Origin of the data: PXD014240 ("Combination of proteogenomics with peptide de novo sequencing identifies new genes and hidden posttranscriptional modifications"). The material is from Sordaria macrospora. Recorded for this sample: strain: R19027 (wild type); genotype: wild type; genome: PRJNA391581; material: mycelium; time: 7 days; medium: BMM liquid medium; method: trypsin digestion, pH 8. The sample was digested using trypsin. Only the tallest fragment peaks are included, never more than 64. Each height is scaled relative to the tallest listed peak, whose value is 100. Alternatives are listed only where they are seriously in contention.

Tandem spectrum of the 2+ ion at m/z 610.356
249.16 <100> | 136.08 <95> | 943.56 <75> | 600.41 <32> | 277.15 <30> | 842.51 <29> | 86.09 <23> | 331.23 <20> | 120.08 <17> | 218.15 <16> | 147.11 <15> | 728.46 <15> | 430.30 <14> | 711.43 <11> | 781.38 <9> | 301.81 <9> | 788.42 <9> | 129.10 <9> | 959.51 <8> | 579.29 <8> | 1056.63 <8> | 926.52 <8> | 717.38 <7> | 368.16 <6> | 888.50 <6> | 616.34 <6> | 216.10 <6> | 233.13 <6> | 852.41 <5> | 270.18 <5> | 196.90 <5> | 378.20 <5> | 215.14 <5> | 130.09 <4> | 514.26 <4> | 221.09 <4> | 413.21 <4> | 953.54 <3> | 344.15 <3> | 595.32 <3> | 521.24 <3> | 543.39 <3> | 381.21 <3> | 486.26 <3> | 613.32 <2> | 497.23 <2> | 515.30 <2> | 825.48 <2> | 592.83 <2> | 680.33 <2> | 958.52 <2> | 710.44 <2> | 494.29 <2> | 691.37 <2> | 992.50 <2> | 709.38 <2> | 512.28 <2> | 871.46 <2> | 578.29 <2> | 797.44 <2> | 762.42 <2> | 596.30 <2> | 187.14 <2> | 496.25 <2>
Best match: YLTNQGLVLAK
Estimated probability: 0.99
Modified residues: none
Elemental formula: C56H94N14O16
Matched intensity: 76%
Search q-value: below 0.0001
Source protein: Nuclear pore complex protein (SMACR_08474, A0A8S8ZLP7)
Neutral mass: 1218.697 Da
Order not shown by the fragments: Y1-L2
Annotation:
249.16 <100> a2+ | 136.08 <95> Imm-Y | 943.56 <75> y9+ | 600.41 <32> y6+ | 277.15 <30> b2+ | 842.51 <29> y8+ | 86.09 <23> Imm-L/I | 331.23 <20> y3+ | 120.08 <17> ? | 218.15 <16> y2+ | 147.11 <15> y1+ | 728.46 <15> y7+ | 430.30 <14> y4+ | 711.43 <11> y7-NH3+ | 781.38 <9> ? | 301.81 <9> ? | 788.42 <9> ? | 129.10 <9> y1-H2O+ | 959.51 <8> ? | 579.29 <8> ? | 1056.63 <8> ? | 926.52 <8> y9-NH3+ | 717.38 <7> ? | 368.16 <6> ? | 888.50 <6> ? | 616.34 <6> ? | 216.10 <6> int TN | 233.13 <6> ? | 852.41 <5> ? | 270.18 <5> int GLV | 196.90 <5> ? | 378.20 <5> b3+ | 215.14 <5> int LT | 130.09 <4> y1-NH3+ | 514.26 <4> ? | 221.09 <4> ? | 413.21 <4> int NQGL | 953.54 <3> ? | 344.15 <3> int TNQ | 595.32 <3> ? | 521.24 <3> ? | 543.39 <3> y5+ | 381.21 <3> ? | 486.26 <3> ? | 613.32 <2> ? | 497.23 <2> ? | 515.30 <2> ? | 825.48 <2> y8-NH3+ | 592.83 <2> ? | 680.33 <2> ? | 958.52 <2> ? | 710.44 <2> ? | 494.29 <2> ? | 691.37 <2> ? | 992.50 <2> ? | 709.38 <2> ? | 512.28 <2> ? | 871.46 <2> ? | 578.29 <2> ? | 797.44 <2> ? | 762.42 <2> ? | 596.30 <2> ? | 187.14 <2> int LT-CO | 496.25 <2> ?